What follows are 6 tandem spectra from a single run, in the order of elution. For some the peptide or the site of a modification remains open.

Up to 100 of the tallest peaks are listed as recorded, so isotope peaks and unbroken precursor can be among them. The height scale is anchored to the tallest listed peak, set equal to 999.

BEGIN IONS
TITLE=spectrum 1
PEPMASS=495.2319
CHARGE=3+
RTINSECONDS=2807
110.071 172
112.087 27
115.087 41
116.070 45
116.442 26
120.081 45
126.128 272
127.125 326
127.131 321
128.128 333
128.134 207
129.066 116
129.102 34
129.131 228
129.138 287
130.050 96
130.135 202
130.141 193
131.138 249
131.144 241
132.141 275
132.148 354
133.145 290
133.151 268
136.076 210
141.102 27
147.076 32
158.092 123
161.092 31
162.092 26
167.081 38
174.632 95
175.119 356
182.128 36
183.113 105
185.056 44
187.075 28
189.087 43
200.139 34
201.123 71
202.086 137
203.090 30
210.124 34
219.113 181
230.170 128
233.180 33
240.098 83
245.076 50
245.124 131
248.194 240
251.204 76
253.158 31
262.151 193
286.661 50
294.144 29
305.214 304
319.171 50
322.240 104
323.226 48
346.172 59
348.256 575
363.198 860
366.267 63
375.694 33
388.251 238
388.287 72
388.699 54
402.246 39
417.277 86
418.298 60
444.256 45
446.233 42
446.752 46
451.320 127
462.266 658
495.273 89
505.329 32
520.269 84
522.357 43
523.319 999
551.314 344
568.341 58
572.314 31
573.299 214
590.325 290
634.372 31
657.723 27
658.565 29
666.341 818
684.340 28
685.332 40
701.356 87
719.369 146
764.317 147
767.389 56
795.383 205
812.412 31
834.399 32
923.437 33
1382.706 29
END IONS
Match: [TMTpro]-T[Phospho]YDEQVTSR isolated at M+1
ID confidence: 99%
Not ruled out: none close
Marked peaks: y1 175.12, y2 262.15, y3 363.20, y4 462.27, y5 590.33, y6 719.37, y7 834.40, b3 764.32, y1-NH3 158.09, y2-NH3 245.12, y3-NH3 346.17, y4-H2O 444.26, y5-H2O 572.31, y5-NH3 573.30, y5-H2O++ 286.66, y6-H2O 701.36, b2-H3PO4 551.31, b3-H3PO4 666.34, b4-H3PO4 795.38, b5-H3PO4 923.44, internal TS-CO 161.09, internal VT-H2O 183.11, internal TS 189.09, internal VT 201.12, internal DE 245.08, imm. R-NH3 112.09, imm. Y 136.08, cleaved tag 305.21, reporter ion 126.13, reporter ion 127.13, reporter ion 127.13, reporter ion 128.13, reporter ion 128.13, reporter ion 129.13, reporter ion 129.14, reporter ion 130.14, reporter ion 130.14, reporter ion 131.14, reporter ion 131.14, reporter ion 132.14, reporter ion 132.15, reporter ion 133.15, reporter ion 133.15

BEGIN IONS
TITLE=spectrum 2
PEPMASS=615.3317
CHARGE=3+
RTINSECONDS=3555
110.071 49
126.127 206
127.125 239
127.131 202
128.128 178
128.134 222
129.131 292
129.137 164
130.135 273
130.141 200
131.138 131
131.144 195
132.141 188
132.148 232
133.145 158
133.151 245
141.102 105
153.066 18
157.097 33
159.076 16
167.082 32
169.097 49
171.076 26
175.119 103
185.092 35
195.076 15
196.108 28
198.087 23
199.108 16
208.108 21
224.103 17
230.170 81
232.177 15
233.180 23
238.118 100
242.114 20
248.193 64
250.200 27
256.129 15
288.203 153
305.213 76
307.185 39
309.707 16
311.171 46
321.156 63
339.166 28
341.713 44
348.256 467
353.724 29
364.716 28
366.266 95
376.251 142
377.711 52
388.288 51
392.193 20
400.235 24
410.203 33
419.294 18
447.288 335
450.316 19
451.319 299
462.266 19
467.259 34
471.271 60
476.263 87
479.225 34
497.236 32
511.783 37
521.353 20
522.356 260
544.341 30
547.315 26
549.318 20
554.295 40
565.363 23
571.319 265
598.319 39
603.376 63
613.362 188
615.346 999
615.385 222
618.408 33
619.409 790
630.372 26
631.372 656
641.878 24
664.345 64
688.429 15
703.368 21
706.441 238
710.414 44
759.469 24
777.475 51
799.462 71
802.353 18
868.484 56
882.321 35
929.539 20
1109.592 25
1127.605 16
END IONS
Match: [TMTpro]-AAPSPAS[Phospho]TASPAK[TMTpro]
ID confidence: 85%
Not ruled out: [TMTpro]-AAPSPAST[Phospho]ASPAK[TMTpro] [10%]
Positional isomers that this scan does not fully resolve.
Marked peaks for the first candidate: y1 451.32, y2 522.36, y3 619.41, y4 706.44, y4++ 353.72, y5 777.48, b1 376.25, b2 447.29, b3 544.34, b4 631.37, b6 799.46, y4-H2O 688.43, y5-H2O 759.47, b4-H2O 613.36, b5-H2O 710.41, b7-H3PO4 868.48, b10-H3PO4 1127.61, a1 348.26, a2 419.29, a4 603.38, internal AP-CO 141.10, internal PS-CO 157.10, internal AS 159.08, internal PS-H2O 167.08, internal AP 169.10, internal PS 185.09, internal APS-H2O 238.12, internal APS 256.13, cleaved tag 305.21, reporter ion 126.13, reporter ion 127.13, reporter ion 127.13, reporter ion 128.13, reporter ion 128.13, reporter ion 129.13, reporter ion 129.14, reporter ion 130.14, reporter ion 130.14, reporter ion 131.14, reporter ion 131.14, reporter ion 132.14, reporter ion 132.15, reporter ion 133.15, reporter ion 133.15

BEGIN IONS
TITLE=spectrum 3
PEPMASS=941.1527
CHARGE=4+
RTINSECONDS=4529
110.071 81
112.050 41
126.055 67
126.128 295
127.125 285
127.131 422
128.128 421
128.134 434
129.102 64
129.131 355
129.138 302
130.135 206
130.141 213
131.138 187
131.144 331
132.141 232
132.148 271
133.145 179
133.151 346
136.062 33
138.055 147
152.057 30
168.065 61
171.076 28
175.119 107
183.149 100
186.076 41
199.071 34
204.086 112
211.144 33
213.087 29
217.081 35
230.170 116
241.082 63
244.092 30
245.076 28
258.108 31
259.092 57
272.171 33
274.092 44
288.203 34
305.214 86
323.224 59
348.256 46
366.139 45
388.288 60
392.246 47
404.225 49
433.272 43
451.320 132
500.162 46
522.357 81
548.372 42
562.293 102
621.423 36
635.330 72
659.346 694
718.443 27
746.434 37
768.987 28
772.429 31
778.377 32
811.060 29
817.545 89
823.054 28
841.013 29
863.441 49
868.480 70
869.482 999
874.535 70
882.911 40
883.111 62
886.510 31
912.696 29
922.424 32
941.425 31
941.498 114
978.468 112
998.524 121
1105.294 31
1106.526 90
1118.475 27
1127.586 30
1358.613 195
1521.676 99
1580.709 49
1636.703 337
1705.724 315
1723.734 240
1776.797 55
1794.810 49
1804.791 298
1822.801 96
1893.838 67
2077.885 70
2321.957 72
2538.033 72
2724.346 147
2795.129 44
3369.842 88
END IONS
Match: [TMTpro]-QSDLDDQHDYDSVAS[Phospho]DEDTDQEPLPSAGATR
ID confidence: 95%
Not ruled out: none close
Marked peaks: y1 175.12, y4 404.23, y6 562.29, y7 659.35, y8 772.43, y9 869.48, y10 998.52, b1 433.27, b3 635.33, b5 863.44, b6 978.47, b7 1106.53, b9 1358.61, b10 1521.68, b11 1636.70, b12 1723.73, b13 1822.80, b14 1893.84, b12-H2O 1705.72, b13-H2O 1804.79, b16-H3PO4 2077.89, b18-H3PO4 2321.96, b20-H3PO4 2538.03, b22-H3PO4 2795.13, a13 1794.81, internal PL-CO 183.15, internal DT-H2O 199.07, internal PL 211.14, internal DT 217.08, internal DQ 244.09, internal DE 245.08, internal QE 258.11, imm. H 110.07, cleaved tag 305.21, reporter ion 126.13, reporter ion 127.13, reporter ion 127.13, reporter ion 128.13, reporter ion 128.13, reporter ion 129.13, reporter ion 129.14, reporter ion 130.14, reporter ion 130.14, reporter ion 131.14, reporter ion 131.14, reporter ion 132.14, reporter ion 132.15, reporter ion 133.15, reporter ion 133.15

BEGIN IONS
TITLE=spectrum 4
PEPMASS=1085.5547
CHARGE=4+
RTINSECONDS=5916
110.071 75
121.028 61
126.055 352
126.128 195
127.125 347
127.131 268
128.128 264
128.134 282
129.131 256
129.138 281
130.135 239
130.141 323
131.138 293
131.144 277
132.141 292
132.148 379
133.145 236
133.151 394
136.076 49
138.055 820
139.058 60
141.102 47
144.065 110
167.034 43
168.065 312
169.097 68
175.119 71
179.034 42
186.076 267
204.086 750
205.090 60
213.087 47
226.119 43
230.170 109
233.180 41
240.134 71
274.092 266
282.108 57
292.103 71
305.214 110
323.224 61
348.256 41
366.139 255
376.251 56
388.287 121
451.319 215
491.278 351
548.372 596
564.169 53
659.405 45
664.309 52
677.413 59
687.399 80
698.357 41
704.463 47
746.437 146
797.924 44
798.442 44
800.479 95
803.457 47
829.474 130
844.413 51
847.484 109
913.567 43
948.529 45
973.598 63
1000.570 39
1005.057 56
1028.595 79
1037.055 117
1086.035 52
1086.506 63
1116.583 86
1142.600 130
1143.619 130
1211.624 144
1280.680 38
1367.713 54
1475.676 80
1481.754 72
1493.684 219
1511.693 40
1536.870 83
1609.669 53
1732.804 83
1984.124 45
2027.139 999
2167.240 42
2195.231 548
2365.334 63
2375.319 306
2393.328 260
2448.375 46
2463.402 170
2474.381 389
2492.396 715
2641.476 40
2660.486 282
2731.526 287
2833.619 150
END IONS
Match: [TMTpro]-ADPVLLN[Deamidated]NHSNLK[TMTpro]PAPTVPAAPS[Phospho]SPDTTS[Phospho]EPK[TMTpro]
ID confidence: 80%
Not ruled out: [TMTpro]-ADPVLLNNHSNLK[TMTpro]PAPTVPAAPSS[Phospho]PDTTS[Phospho]EPK[TMTpro] isolated at M+1 [5%]
Marked peaks for the first candidate: y1 451.32, y2 548.37, y3 677.41, y4 844.41, y11 1609.67, b1 376.25, b2 491.28, b4 687.40, b5 800.48, b6 913.57, b7 1028.60, y3-H2O 659.41, y4-H3PO4 746.44, y5-H3PO4 847.48, y6-H3PO4 948.53, y9-H2O++ 664.31, y11-H3PO4 1511.69, b17-NH3 2375.32, b18-NH3 2474.38, b20-H2O 2641.48, a1 348.26, internal PAA 240.13, internal PS[Phospho]SPD 564.17, imm. H 110.07, cleaved tag 305.21, reporter ion 126.13, reporter ion 127.13, reporter ion 127.13, reporter ion 128.13, reporter ion 128.13, reporter ion 129.13, reporter ion 129.14, reporter ion 130.14, reporter ion 130.14, reporter ion 131.14, reporter ion 131.14, reporter ion 132.14, reporter ion 132.15, reporter ion 133.15, reporter ion 133.15

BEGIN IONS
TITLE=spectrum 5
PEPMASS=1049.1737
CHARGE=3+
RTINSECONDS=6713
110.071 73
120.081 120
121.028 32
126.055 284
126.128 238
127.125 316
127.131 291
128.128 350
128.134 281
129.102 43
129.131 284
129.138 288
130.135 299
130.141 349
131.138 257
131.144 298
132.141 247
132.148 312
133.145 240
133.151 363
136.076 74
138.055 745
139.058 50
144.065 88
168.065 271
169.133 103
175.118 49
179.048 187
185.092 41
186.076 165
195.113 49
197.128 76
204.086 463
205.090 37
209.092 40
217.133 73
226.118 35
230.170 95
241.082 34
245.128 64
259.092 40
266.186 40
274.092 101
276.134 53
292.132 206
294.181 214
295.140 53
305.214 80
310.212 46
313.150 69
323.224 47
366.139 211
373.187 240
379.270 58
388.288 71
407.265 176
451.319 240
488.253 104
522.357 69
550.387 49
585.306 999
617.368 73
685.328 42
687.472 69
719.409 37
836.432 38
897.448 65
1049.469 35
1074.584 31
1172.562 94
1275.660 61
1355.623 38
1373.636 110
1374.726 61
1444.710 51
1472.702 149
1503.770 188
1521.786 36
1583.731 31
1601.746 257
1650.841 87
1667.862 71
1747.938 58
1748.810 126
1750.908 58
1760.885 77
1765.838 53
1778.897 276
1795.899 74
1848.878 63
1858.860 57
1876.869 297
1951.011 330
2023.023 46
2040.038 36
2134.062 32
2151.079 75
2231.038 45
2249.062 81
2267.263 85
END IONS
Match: [TMTpro]-RSSAGSLES[Phospho]NVEFQPFQPSQPPVLC[Carbamidomethyl]
ID confidence: 45%
Not ruled out: [TMTpro]-RSSAGS[Phospho]LESNVEFQPFQPSQPPVLC[Carbamidomethyl] [45%]
Positional isomers that this scan does not fully resolve.
Marked peaks for the first candidate: y1 179.05, y2 292.13, y4 488.25, y5 585.31, y8 897.45, b10 1373.64, b11 1472.70, b12 1601.75, b13 1748.81, b14 1876.87, b17 2249.06, y3-H2O 373.19, b3-H2O 617.37, b8-H2O 1074.58, b10-H3PO4 1275.66, b10-H2O 1355.62, b11-H3PO4 1374.73, b12-H3PO4 1503.77, b12-H2O 1583.73, b13-H3PO4 1650.84, b14-H3PO4 1778.90, b14-H2O 1858.86, b16-H3PO4 2023.02, b17-H3PO4 2151.08, b17-H2O 2231.04, a11 1444.71, a14 1848.88, internal PPV 294.18, internal QPS-H2O 295.14, internal PVL 310.21, internal QPS 313.15, internal PPVL 407.27, internal PFQPSQ 685.33, imm. F 120.08, cleaved tag 305.21, reporter ion 126.13, reporter ion 127.13, reporter ion 127.13, reporter ion 128.13, reporter ion 128.13, reporter ion 129.13, reporter ion 129.14, reporter ion 130.14, reporter ion 130.14, reporter ion 131.14, reporter ion 131.14, reporter ion 132.14, reporter ion 132.15, reporter ion 133.15, reporter ion 133.15

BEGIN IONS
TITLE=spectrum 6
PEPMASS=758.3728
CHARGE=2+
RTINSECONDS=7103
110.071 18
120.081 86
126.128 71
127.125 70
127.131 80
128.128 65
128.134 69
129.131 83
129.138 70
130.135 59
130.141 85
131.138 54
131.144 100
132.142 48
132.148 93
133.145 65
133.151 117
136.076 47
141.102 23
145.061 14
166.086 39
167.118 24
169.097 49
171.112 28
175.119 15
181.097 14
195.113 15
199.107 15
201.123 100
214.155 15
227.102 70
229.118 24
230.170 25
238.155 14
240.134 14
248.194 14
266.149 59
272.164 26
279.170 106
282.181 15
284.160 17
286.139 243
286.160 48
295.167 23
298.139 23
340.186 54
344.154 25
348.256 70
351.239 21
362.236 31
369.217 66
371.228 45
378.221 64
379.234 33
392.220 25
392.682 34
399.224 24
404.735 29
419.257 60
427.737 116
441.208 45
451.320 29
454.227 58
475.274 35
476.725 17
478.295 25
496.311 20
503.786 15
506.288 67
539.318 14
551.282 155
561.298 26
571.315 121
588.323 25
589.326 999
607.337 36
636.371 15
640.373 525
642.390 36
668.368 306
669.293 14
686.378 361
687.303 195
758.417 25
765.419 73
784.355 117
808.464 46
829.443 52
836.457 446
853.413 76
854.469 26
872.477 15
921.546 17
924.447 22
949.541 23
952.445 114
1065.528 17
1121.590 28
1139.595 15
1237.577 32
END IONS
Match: [TMTpro]-GGST[Phospho]PPALGDLF
ID confidence: 90%
Not ruled out: [TMTpro]-GGS[Phospho]TPPALGDLF [5%]
Positional isomers that this scan does not fully resolve.
Marked peaks for the first candidate: y1 166.09, y2 279.17, y8 829.44, b1 362.24, b2 419.26, b3 506.29, b4 687.30, b5 784.36, b7 952.45, b8 1065.53, b10 1237.58, b4-H3PO4 589.33, b4-H2O 669.29, b5-H3PO4 686.38, b7-H3PO4 854.47, b10-H3PO4 1139.60, a3 478.30, a7 924.45, internal PPA 266.15, internal PAL 282.18, internal LGD 286.14, internal PPAL 379.23, internal LGDL 399.22, internal PALGD 454.23, internal PPALGD 551.28, imm. F 120.08, reporter ion 126.13, reporter ion 127.13, reporter ion 127.13, reporter ion 128.13, reporter ion 128.13, reporter ion 129.13, reporter ion 129.14, reporter ion 130.14, reporter ion 130.14, reporter ion 131.14, reporter ion 131.14, reporter ion 132.14, reporter ion 132.15, reporter ion 133.15, reporter ion 133.15

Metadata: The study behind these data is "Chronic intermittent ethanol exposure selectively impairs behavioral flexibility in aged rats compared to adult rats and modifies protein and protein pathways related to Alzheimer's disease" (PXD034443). The sample was taken from Rattus norvegicus. Sample details: material: hippocampus; time: aged (70 weeks old at start); extract: phosphopeptide enrichment; tmt mix: ethanol gavage and water gavage rats; fraction: 11. The peptides come from proteins digested with trypsin. Instrument = Q Exactive HF.